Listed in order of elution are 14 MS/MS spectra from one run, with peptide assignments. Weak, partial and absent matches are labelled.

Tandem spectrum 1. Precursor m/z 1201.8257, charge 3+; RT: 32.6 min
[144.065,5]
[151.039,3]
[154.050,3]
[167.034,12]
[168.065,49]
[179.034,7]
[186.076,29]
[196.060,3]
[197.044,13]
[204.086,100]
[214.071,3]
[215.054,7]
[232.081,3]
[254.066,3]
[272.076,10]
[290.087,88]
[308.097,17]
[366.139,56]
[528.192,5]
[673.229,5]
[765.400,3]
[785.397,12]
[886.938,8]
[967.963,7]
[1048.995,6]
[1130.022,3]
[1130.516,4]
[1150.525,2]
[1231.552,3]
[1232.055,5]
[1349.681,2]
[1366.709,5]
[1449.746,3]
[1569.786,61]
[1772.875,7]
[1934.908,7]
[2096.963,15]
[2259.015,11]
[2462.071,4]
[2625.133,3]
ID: no confident match
Observed mass: 3602.455 Da

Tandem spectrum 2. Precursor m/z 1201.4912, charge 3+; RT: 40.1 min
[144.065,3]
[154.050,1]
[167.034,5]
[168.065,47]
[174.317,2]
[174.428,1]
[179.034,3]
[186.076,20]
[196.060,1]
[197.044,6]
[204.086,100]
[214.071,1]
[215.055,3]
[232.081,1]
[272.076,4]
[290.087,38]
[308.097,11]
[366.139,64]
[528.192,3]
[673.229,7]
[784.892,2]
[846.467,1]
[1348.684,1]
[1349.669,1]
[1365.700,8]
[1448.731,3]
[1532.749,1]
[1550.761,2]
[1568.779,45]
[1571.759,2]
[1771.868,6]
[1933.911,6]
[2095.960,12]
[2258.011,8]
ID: unknown
Observed mass: 3601.452 Da

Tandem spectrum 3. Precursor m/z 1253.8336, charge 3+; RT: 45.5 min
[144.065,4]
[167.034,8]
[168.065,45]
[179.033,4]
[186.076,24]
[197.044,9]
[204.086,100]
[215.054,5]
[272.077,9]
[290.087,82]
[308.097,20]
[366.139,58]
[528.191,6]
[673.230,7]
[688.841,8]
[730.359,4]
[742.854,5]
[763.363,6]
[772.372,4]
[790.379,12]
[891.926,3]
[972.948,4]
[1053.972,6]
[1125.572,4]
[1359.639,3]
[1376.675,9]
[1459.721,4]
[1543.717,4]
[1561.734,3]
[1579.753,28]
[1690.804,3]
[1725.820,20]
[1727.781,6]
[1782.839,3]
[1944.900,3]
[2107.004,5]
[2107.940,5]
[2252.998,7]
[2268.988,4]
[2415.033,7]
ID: not identified
Observed mass: 3758.479 Da

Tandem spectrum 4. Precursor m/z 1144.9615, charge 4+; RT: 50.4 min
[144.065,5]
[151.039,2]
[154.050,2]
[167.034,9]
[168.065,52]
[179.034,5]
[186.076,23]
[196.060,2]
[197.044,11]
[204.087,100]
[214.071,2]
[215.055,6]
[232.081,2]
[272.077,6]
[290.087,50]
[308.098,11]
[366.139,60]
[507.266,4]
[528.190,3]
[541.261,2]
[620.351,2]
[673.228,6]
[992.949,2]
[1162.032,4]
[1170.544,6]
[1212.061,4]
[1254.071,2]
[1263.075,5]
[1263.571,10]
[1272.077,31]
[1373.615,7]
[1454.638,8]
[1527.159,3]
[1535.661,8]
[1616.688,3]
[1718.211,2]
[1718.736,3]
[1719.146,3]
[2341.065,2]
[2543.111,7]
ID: unidentified
Observed mass: 4575.817 Da

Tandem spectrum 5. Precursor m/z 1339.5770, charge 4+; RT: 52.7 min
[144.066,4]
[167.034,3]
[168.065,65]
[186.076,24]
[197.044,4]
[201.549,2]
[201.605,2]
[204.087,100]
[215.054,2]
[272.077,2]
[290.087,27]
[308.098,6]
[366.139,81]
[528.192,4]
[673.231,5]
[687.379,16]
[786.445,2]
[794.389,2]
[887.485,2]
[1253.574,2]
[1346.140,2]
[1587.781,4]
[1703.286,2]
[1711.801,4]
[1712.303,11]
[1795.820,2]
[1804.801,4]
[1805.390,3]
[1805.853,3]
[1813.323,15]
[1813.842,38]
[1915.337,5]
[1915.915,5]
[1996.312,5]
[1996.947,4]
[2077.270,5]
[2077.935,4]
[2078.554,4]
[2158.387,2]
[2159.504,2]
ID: no confident match
Observed mass: 5354.279 Da

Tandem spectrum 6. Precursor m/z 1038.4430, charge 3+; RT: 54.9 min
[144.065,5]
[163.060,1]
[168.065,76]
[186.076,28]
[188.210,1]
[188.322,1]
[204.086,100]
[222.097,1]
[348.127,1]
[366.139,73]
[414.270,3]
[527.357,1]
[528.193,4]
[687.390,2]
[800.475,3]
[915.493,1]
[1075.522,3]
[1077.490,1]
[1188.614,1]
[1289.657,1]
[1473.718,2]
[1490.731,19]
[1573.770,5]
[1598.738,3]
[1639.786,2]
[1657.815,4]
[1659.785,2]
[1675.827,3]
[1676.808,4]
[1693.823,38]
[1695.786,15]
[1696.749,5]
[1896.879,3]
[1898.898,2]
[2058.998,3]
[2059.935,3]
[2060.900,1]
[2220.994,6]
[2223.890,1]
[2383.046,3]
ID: N(HexNAc4Hex5)STLC(cam)DLC(cam)IGPLK
Match confidence: fairly confident
PTMs: an N-glycan of composition HexNAc4Hex5 on N1, carbamidomethylation on C5 and carbamidomethylation on C8; Formula: C124H209N21O66S2; Explained intensity: 86%; Observed mass: 3112.307 Da
Fragment matches: 414.270 = y4 | 527.357 = y5 | 687.390 = y6 | 800.475 = y7 | 915.493 = y8 | 1075.522 = y9 | 1188.614 = y10 | 1289.657 = y11 | 1077.490 = b9 | 144.065 = HexNAc fragment | 168.065 = HexNAc-2H2O | 186.076 = HexNAc-H2O | 204.086 = HexNAc | 366.139 = HexHexNAc | 528.193 = Hex2HexNAc | 1490.731 = Y0 | 1693.823 = Y1 | 1896.879 = Y2 | 2220.994 = Y4 | 2383.046 = Y5

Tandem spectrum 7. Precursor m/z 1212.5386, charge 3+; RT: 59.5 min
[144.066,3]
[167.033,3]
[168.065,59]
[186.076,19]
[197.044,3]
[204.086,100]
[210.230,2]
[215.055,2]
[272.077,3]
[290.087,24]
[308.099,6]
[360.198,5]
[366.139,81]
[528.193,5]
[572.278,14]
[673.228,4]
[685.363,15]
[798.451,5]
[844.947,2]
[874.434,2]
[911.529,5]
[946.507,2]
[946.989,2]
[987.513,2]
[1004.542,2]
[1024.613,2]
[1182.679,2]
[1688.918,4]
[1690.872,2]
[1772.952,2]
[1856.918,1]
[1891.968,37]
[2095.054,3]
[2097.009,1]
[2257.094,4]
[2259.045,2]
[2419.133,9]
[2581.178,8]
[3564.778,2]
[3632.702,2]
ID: YTGNASALLILPDQGR with an N-glycan of about 1947 Da, composition not settled
Match confidence: fairly confident
Observed mass: 3634.594 Da
Fragment matches: 360.198 = y3 | 572.278 = y5 | 685.363 = y6 | 798.451 = y7 | 911.529 = y8 | 1024.613 = y9 | 1182.679 = y11 | 1004.542 = b10 | 874.434 = b9-NH3 | 987.513 = b10-NH3 | 144.066 = HexNAc fragment | 168.065 = HexNAc-2H2O | 186.076 = HexNAc-H2O | 204.086 = HexNAc | 366.139 = HexHexNAc | 528.193 = Hex2HexNAc | 844.947 = Y0 2+ | 1688.918 = Y0 | 1891.968 = Y1 | 2095.054 = Y2 | 2257.094 = Y3 | 2419.133 = Y4 | 2581.178 = Y5

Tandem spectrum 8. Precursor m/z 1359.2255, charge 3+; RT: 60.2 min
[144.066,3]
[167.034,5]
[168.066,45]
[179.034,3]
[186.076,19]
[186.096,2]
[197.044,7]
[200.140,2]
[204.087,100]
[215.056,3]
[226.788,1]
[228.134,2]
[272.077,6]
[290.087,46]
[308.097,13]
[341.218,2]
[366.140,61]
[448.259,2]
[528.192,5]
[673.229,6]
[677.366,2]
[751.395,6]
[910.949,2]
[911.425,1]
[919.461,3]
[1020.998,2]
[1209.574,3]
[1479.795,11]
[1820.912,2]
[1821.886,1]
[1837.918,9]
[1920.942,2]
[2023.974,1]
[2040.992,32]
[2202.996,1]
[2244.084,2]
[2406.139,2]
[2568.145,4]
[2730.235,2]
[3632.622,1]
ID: NLINDYVSN(HexNAc4Hex5NeuGc2)QTQGMIK at M+1
Match confidence: fairly confident
PTMs: an N-glycan of composition HexNAc4Hex5NeuGc2 on N9; Formula: C162H264N28O90S; Explained intensity: 83%; Protein's organism: Mus musculus; Observed mass: 4074.655 Da (M+1 peak)
Fragment matches: 448.259 = y4 | 677.366 = y6 | 228.134 = b2 | 341.218 = b3 | 200.140 = a2 | 144.066 = HexNAc fragment | 168.066 = HexNAc-2H2O | 186.076 = HexNAc-H2O | 204.087 = HexNAc | 290.087 = NeuGc-H2O | 308.097 = NeuGc | 366.140 = HexHexNAc | 528.192 = Hex2HexNAc | 1020.998 = Y1 2+ | 1837.918 = Y0 | 2040.992 = Y1 | 2244.084 = Y2 | 2406.139 = Y3 | 2730.235 = Y5

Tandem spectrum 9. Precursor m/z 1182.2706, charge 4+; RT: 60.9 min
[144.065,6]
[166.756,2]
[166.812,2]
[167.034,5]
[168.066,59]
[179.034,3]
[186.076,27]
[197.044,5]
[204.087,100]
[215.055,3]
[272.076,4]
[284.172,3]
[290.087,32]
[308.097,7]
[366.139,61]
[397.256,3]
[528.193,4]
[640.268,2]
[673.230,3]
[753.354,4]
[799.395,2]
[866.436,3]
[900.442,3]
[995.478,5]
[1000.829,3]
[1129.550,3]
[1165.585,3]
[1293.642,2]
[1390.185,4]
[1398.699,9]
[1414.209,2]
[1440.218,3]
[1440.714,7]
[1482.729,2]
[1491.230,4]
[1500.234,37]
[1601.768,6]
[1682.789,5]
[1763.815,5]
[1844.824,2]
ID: GDTHTQILEGLQFNLTQTSEADIHK with an N-glycan of about 1930 Da, composition not settled
Match confidence: fairly confident
Observed mass: 4725.053 Da
Fragment matches: 284.172 = y2 | 397.256 = y3 | 799.395 = y7 | 900.442 = y8 | 1129.550 = y10 | 640.268 = b6 | 753.354 = b7 | 866.436 = b8 | 995.478 = b9 | 1165.585 = b11 | 1293.642 = b12 | 1440.714 = b13 | 144.065 = HexNAc fragment | 168.066 = HexNAc-2H2O | 186.076 = HexNAc-H2O | 204.087 = HexNAc | 290.087 = NeuGc-H2O | 308.097 = NeuGc | 366.139 = HexHexNAc | 528.193 = Hex2HexNAc | 1398.699 = Y0 2+ | 1500.234 = Y1 2+ | 1601.768 = Y2 2+ | 1682.789 = Y3 2+ | 1763.815 = Y4 2+

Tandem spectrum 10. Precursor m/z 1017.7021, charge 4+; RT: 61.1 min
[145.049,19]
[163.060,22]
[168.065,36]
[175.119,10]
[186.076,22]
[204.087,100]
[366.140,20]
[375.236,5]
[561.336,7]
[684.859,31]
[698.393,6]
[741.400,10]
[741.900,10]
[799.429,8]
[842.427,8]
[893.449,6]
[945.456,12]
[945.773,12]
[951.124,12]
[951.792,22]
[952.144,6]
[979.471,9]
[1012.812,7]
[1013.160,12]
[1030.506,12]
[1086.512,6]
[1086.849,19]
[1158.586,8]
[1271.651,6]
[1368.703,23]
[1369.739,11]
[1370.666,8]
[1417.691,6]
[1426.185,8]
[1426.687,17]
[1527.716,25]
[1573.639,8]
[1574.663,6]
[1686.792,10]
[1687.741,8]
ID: DTVQHWN(HexNAc2Hex5)WTSDLPLQC(cam)ATHSVSIR
Match confidence: fairly confident
PTMs: an N-glycan of composition HexNAc2Hex5 on N7 and carbamidomethylation on C16; Formula: C170H263N39O74S; Explained intensity: 69%; Protein's organism: Mus musculus; Observed mass: 4066.779 Da
Fragment matches: 175.119 = y1 | 375.236 = y3 | 561.336 = y5 | 698.393 = y6 | 799.429 = y7 | 1030.506 = y9 | 1158.586 = y10 | 1271.651 = y11 | 1368.703 = y12 | 684.859 = y12 2+ | 741.400 = y13 2+ | 842.427 = y15 2+ | 168.065 = HexNAc-2H2O | 186.076 = HexNAc-H2O | 204.087 = HexNAc | 366.140 = HexHexNAc | 951.124 = Y0 3+ | 1086.512 = Y2 3+ | 1426.185 = Y0 2+ | 1527.716 = Y1 2+ | 741.900 = y13 2+ iso1 | 1086.849 = Y2 3+ iso1 | 1426.687 = Y0 2+ iso1

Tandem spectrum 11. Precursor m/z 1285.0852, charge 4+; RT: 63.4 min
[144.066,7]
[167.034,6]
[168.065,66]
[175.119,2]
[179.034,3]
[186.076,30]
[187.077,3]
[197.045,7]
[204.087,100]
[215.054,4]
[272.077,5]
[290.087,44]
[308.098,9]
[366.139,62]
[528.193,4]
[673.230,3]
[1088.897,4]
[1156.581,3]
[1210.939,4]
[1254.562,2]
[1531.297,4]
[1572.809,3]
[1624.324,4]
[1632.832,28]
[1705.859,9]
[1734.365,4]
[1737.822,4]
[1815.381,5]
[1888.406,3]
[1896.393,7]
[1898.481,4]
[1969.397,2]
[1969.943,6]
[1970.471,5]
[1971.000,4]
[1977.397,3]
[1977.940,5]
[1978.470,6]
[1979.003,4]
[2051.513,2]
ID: no confident match
Observed mass: 5136.312 Da

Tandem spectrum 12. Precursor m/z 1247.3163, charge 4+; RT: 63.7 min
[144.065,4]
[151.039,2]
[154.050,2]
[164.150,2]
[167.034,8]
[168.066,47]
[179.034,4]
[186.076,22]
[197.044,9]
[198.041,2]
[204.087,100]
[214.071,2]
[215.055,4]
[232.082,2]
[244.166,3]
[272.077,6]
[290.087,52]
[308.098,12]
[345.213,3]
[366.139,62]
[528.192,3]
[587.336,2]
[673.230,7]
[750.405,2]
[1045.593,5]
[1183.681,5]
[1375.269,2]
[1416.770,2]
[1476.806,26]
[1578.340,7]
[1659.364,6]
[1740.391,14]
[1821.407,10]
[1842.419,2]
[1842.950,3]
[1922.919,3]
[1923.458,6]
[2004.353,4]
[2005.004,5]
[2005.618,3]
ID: VVSVDISFRPLN(HexNAc4Hex5NeuGc2)ETFPVVYIETPK
Match confidence: fairly confident
PTMs: an N-glycan of composition HexNAc4Hex5NeuGc2 on N12; Formula: C213H337N35O100; Explained intensity: 82%; Protein's organism: Mus musculus; Observed mass: 4985.236 Da
Fragment matches: 244.166 = y2 | 345.213 = y3 | 587.336 = y5 | 750.405 = y6 | 1045.593 = y9 | 144.065 = HexNAc fragment | 168.066 = HexNAc-2H2O | 186.076 = HexNAc-H2O | 204.087 = HexNAc | 290.087 = NeuGc-H2O | 308.098 = NeuGc | 366.139 = HexHexNAc | 528.192 = Hex2HexNAc | 1476.806 = Y1 2+ | 1578.340 = Y2 2+ | 1659.364 = Y3 2+ | 1740.391 = Y4 2+ | 1821.407 = Y5 2+

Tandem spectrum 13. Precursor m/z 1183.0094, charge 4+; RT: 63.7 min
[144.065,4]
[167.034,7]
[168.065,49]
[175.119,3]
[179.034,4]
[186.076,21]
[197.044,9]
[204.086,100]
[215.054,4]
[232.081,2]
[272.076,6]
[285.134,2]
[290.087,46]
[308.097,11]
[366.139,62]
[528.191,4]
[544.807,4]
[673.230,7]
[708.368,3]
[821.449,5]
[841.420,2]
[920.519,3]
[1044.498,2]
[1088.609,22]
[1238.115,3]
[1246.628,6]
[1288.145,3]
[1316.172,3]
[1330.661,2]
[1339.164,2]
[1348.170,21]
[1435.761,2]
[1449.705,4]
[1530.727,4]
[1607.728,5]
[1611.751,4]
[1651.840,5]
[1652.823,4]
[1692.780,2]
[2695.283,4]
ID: FHSELN(HexNAc4Hex5NeuGc2)ISESM(ox)IPAVIEQYLR
Match confidence: fairly confident
PTMs: an N-glycan of composition HexNAc4Hex5NeuGc2 on N6 and oxidation on M11; Formula: C195H310N34O98S; Explained intensity: 86%; Protein's organism: Mus musculus; Observed mass: 4728.008 Da
Fragment matches: 175.119 = y1 | 708.368 = y5 | 821.449 = y6 | 920.519 = y7 | 1088.609 = y9 | 544.807 = y9 2+ | 1435.761 = y12 | 1651.840 = y14 | 285.134 = b2 | 841.420 = b7 | 144.065 = HexNAc fragment | 168.065 = HexNAc-2H2O | 186.076 = HexNAc-H2O | 204.086 = HexNAc | 290.087 = NeuGc-H2O | 308.097 = NeuGc | 366.139 = HexHexNAc | 528.191 = Hex2HexNAc | 1246.628 = Y0 2+ | 1348.170 = Y1 2+ | 1449.705 = Y2 2+ | 1530.727 = Y3 2+ | 1611.751 = Y4 2+ | 1692.780 = Y5 2+

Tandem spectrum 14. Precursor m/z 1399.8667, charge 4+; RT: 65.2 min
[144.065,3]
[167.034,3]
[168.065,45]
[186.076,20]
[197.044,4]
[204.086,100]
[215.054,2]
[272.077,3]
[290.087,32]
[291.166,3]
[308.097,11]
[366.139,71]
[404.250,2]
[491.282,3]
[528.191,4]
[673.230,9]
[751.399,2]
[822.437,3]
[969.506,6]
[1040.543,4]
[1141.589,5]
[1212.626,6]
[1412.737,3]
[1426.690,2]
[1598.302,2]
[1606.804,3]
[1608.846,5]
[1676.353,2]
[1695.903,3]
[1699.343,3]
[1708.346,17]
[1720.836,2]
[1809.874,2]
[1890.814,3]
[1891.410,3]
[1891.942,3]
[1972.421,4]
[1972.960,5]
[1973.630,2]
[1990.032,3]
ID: ELVHQSN(HexNAc4Hex5Fuc1NeuGc2)TSNIFFSPVSIATAFAM(ox)LSLGSK at M+1
Match confidence: fairly confident
PTMs: an N-glycan of composition HexNAc4Hex5Fuc1NeuGc2 on N7 and oxidation on M24; Formula: C234H372N42O112S; Explained intensity: 85%; Observed mass: 5595.438 Da (M+1 peak)
Fragment matches: 291.166 = y3 | 404.250 = y4 | 491.282 = y5 | 751.399 = y7 | 822.437 = y8 | 969.506 = y9 | 1040.543 = y10 | 1141.589 = y11 | 1212.626 = y12 | 1412.737 = y14 | 1695.903 = y17 | 1990.032 = y19 | 144.065 = HexNAc fragment | 168.065 = HexNAc-2H2O | 186.076 = HexNAc-H2O | 204.086 = HexNAc | 290.087 = NeuGc-H2O | 308.097 = NeuGc | 366.139 = HexHexNAc | 528.191 = Hex2HexNAc | 1606.804 = Y0 2+ | 1708.346 = Y1 2+

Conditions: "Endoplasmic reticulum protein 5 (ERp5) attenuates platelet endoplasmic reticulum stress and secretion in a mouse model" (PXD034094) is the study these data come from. Sampled organism(s): Mus musculus. Conditions of this sample: genotype: wild type; material: platelet releasate; treatment: thrombin 0.5 U/ml; time: 5 min; sex: male. The protease used was trypsin. Recorded with HCD fragmentation (instrument: Q Exactive HF).